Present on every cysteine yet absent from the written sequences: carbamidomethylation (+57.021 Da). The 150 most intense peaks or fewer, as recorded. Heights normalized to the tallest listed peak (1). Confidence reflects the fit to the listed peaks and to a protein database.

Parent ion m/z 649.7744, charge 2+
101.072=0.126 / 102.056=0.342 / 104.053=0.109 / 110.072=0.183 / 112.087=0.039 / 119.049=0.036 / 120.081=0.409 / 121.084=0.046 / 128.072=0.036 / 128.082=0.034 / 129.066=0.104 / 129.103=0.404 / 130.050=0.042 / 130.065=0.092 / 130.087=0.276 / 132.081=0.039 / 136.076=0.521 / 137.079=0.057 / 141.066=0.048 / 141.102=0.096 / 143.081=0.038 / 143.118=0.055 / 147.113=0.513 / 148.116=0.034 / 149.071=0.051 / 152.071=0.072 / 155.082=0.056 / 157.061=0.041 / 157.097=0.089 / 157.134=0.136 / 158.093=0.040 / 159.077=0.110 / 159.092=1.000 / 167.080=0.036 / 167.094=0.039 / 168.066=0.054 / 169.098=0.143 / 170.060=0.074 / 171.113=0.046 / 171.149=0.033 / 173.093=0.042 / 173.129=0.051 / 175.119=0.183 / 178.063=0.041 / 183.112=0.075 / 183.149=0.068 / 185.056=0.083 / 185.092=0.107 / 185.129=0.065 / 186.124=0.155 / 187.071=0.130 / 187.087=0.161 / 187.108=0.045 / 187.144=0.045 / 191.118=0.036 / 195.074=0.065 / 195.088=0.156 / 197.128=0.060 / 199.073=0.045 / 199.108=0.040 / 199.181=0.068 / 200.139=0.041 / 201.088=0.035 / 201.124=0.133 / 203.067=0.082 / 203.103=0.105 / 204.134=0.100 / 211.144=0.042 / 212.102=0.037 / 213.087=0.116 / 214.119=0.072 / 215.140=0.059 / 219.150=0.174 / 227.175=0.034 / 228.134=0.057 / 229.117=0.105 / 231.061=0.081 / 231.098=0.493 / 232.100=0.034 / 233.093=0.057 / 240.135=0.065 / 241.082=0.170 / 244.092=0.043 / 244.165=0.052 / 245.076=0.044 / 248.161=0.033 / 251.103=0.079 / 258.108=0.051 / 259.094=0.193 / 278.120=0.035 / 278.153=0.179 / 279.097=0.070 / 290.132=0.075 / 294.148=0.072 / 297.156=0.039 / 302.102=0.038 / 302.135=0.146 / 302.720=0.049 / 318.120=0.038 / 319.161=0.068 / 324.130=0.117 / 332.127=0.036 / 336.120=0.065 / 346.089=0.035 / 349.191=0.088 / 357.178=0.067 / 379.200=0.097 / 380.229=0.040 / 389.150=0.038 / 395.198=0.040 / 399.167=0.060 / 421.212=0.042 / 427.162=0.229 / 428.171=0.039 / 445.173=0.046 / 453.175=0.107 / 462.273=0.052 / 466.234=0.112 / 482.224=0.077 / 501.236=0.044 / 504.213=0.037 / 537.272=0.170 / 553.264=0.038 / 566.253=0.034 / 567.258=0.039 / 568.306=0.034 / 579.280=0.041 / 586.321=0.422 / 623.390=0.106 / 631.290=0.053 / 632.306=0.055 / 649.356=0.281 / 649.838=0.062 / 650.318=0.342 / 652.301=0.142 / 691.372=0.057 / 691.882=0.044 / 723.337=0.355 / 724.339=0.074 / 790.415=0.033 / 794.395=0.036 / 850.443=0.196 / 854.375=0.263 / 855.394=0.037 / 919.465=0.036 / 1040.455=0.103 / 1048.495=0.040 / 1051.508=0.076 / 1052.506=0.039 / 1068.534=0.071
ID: EEWMADASTMK
Reliability: 0.99
Other contenders: none
Modifications: none
Mass error: +1.8 ppm
Matched intensity: 35%
Species: Caenorhabditis elegans
Measured neutral mass: 1297.534 Da
Residues the ladder does not order: none
Fragment annotation: 102.06 [a1], 104.05 [imm(M)], 129.10 [y1-H2O], 130.09 [y1-NH3], 147.11 [y1], 148.12 [y1 isotope], 159.09 [imm(W)], 231.10 [a2], 232.10 [a2 isotope], 241.08 [b2-H2O], 258.11 [internal ADA], 259.09 [b2], 278.15 [y2], 379.20 [y3], 389.15 [internal MADA], 427.16 [b3-H2O], 445.17 [b3], 466.23 [y4], 537.27 [y5], 652.30 [y6], 723.34 [y7], 724.34 [y7 isotope], 854.38 [y8], 1040.46 [y9]

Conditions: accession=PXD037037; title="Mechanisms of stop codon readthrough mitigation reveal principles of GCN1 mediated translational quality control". Species in the dataset: Caenorhabditis elegans and Homo sapiens. The proteins had been digested by trypsin. The instrument was Q Exactive HF, and the fragmentation method was HCD.